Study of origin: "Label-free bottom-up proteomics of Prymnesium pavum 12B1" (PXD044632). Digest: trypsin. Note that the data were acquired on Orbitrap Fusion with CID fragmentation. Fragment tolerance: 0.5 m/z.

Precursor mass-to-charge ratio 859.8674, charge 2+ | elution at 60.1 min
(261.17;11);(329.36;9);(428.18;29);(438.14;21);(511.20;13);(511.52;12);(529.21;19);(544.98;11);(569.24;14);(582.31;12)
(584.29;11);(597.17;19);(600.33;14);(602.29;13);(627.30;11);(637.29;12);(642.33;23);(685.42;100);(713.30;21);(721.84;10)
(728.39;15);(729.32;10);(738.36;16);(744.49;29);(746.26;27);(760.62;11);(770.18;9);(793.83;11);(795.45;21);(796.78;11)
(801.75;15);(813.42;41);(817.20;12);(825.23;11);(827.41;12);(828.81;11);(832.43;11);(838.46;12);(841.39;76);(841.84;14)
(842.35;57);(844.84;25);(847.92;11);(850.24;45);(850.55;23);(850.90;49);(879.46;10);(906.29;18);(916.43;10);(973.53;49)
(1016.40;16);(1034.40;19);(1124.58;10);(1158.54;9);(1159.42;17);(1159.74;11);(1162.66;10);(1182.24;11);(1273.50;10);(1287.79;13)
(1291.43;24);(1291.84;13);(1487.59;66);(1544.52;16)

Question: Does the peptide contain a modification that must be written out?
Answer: Yes. What should be reported: carbamidomethylation on C7 and carbamidomethylation on C10.

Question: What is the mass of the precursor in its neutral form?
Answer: M = (m/z − 1.00728) × 2 = 1717.720 Da.

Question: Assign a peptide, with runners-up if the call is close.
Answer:
* DQTSQWC[+57.0215]QPC[+57.0215]PVGR (near certain)

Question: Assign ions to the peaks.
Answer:
y4	428.18
y6 +PC[+57.0215]	685.42
y7 +Q	813.42
y8 +C[+57.0215]	973.53
y9 +W	1159.42
y12++ +TSQ	738.36
b6	746.26
b7 +C[+57.0215]	906.29
b8 +Q	1034.40
b10 +PC[+57.0215]	1291.43
b12 +PV	1487.59
b13 +G	1544.52
b8-H2O	1016.40
b10-H2O	1273.50
prec-H2O++	850.90

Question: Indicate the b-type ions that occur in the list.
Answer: b6, b7, b8, b10, b12 and b13.

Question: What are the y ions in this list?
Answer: y4, y6, y7, y8, y9 and y12.